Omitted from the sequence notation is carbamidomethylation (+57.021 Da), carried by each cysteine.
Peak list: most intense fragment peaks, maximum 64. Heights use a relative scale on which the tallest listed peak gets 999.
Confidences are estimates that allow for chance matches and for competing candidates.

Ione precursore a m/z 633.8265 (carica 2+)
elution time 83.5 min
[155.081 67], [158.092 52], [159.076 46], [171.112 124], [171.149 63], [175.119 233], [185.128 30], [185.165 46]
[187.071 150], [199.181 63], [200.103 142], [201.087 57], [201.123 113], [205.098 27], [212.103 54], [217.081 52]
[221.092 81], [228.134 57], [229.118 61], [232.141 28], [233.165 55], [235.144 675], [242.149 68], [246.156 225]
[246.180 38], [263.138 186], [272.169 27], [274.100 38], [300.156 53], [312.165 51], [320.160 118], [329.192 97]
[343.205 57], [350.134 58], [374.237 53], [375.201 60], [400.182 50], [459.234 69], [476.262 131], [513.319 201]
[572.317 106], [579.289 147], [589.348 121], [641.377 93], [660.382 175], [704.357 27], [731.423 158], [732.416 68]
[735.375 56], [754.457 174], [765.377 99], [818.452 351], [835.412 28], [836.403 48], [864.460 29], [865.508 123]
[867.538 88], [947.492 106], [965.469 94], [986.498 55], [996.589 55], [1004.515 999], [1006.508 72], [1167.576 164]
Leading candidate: VYGESAALFGPR
Assignment confidence: 99%
PTMs: none; Formula: C58H87N15O17; Calculated mass: 1265.6404 Da; Backbone bonds with an ion: 11 of 11; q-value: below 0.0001; Protein match: Uncharacterized protein (SPO3511, Q5LMQ2); Residues: 156-167; Measured neutral mass: 1265.638 Da
Peak annotations:
175.119  y1
272.169  y2
329.192  y3
476.262  y4
589.348  y5
660.382  y6
731.423  y7
818.452  y8
947.492  y9
1004.515  y10
1167.576  y11
263.138  b2
320.160  b3
158.092  y1-NH3
312.165  y3-NH3
459.234  y4-NH3
572.317  y5-NH3
986.498  y10-H2O
235.144  a2
155.081  internal-GP
159.076  internal-SA
185.128  internal-AL
187.071  internal-GE
205.098  internal-FG
217.081  internal-ES
221.092  internal-YG
350.134  internal-YGE
Apparently also in the isolation window: AGAAEILQPALGR/2 at m/z 633.86, with b3 200.103, y2 232.141, b5 400.182, y6 641.377, y7 754.457, y8 867.538

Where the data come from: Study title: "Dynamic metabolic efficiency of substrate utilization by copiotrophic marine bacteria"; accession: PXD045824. Species listed for the study: Alteromonas macleodii and Ruegeria pomeroyi DSS-3. Sample details: strain: DSS-3; material: cells; medium: acetate. Proteins were cut into peptides with trypsin. Instrument of acquisition: Orbitrap Fusion.